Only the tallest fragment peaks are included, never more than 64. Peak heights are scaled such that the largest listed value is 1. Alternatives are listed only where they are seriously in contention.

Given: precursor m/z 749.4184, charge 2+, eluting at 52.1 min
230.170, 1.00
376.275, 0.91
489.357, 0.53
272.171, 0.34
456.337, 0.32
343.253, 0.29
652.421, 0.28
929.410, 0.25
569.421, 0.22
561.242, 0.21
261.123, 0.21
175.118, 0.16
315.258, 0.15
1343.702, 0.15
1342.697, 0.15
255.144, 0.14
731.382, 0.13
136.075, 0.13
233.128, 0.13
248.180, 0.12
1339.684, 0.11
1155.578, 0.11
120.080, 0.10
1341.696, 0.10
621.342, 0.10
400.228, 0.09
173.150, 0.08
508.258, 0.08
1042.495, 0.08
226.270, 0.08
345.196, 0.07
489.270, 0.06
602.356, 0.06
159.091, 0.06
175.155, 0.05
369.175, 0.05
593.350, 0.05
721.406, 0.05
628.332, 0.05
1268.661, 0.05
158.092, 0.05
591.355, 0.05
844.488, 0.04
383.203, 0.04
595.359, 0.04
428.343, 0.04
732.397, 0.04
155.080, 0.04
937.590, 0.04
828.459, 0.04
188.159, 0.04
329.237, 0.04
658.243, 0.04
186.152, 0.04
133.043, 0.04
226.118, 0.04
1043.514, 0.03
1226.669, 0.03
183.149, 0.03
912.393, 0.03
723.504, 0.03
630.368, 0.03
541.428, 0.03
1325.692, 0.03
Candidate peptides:
1. (tmt)-LLLPGVDC(cam)EPR	99%
Error: -0.1 ppm | Share of listed intensity explained: 45% | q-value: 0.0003 | Protein match: Ankyrin repeat- and BTB/POZ domain-containing protein 3 (ABTB3, A6QL63) | Protein's organism: Homo sapiens | Neutral mass: 1496.822 Da | Order not fixed by the main ion series: P4-D7, C8-E9
What each peak is:
230.170, 1.00 tag ion
376.275, 0.91 ?
489.357, 0.53 ?
272.171, 0.34 y2
456.337, 0.32 b2
343.253, 0.29 b1
652.421, 0.28 ?
929.410, 0.25 y8
569.421, 0.22 b3
561.242, 0.21 y4
261.123, 0.21 ?
175.118, 0.16 y1
315.258, 0.15 a1
1343.702, 0.15 ?
1342.697, 0.15 ?
255.144, 0.14 y2-NH3
731.382, 0.13 ?
136.075, 0.13 ?
233.128, 0.13 ?
248.180, 0.12 ?
1339.684, 0.11 ?
1155.578, 0.11 y10
120.080, 0.10 ?
1341.696, 0.10 ?
621.342, 0.10 ?
400.228, 0.09 ?
173.150, 0.08 ?
508.258, 0.08 ?
1042.495, 0.08 y9
226.270, 0.08 ?
345.196, 0.07 ?
489.270, 0.06 ?
602.356, 0.06 ?
159.091, 0.06 ?
175.155, 0.05 ?
369.175, 0.05 internal PGVD
593.350, 0.05 ?
721.406, 0.05 ?
628.332, 0.05 ?
1268.661, 0.05 ?
158.092, 0.05 y1-NH3
591.355, 0.05 ?
844.488, 0.04 ?
383.203, 0.04 y3-H2O
595.359, 0.04 ?
428.343, 0.04 a2
732.397, 0.04 ?
155.080, 0.04 ?
937.590, 0.04 b7
828.459, 0.04 ?
188.159, 0.04 ?
329.237, 0.04 ?
658.243, 0.04 internal PGVDC(cam)E
186.152, 0.04 ?
133.043, 0.04 imm(C(cam))
226.118, 0.04 ?
1043.514, 0.03 ?
1226.669, 0.03 b9
183.149, 0.03 ?
912.393, 0.03 y8-NH3
723.504, 0.03 ?
630.368, 0.03 ?
541.428, 0.03 a3
1325.692, 0.03 ?

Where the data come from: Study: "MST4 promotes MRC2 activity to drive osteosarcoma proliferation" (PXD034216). The sample was prepared from Homo sapiens. Digestion protease: trypsin. Fragment spectra were generated by HCD and measured on Orbitrap Fusion.